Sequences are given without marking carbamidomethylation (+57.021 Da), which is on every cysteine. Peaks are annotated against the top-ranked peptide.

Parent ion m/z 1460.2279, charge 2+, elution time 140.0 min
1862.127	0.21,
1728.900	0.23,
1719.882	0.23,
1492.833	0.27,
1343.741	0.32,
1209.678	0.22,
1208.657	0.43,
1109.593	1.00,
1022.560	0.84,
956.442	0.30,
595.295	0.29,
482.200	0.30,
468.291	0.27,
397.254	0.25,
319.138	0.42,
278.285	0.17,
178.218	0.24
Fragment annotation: 397.254 y3+ | 468.291 y4+ | 1022.560 y9+ | 1109.593 y10+ | 1208.657 y11+ | 319.138 b3+ | 482.200 b4+ | 956.442 b8+
Rank 1: GNFYIFDVLDQDGNIVSPSEIQAHLK (0.90)
Molecular formula: C132H199N33O42
Precursor error: -1.3 ppm
Matched intensity: 63%
Backbone bonds with an ion: 8 of 25
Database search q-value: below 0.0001
Protein: Carnitine O-palmitoyltransferase 2, mitochondrial (CPT2, P23786)
Position in protein: 249-274
Taxon: Homo sapiens

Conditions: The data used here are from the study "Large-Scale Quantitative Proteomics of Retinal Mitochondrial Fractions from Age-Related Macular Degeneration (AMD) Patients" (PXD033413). The sample under study is from Homo sapiens. Sample conditions: material: retinal pigment epithelium, organelle-enriched fraction; clinical group: early AMD (Minnesota Grading System stage 2). Cleaved with trypsin. Recorded on Orbitrap Fusion Lumos.